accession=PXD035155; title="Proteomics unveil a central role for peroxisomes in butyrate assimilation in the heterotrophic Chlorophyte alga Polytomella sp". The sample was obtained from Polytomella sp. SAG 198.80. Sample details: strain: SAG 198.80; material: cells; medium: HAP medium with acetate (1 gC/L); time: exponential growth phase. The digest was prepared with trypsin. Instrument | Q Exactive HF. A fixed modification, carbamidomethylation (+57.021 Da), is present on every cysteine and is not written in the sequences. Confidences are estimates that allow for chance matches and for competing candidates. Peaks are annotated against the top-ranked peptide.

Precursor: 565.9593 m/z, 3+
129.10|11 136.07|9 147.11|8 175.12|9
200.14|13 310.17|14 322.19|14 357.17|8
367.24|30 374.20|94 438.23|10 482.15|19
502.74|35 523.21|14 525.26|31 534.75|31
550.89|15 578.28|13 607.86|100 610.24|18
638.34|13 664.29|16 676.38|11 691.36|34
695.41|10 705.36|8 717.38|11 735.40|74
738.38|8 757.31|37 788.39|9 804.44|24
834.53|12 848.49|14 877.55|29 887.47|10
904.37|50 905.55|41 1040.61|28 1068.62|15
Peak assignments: 691.36 is y5, 804.44 is y6, 578.28 is y4, 175.12 is y1
Interpretation: NSDFTDIVILHEHR - high, 90%
Monoisotopic mass: 1694.8376 Da
Error: +10.9 ppm
From protein: Brix domain-containing protein (PPAR00522_LOCUS13643, A0A7S0V6G4)
Position in protein: 130-143
Neutral mass: 1694.856 Da
Residues the ladder does not order: N1-V8, H11-H13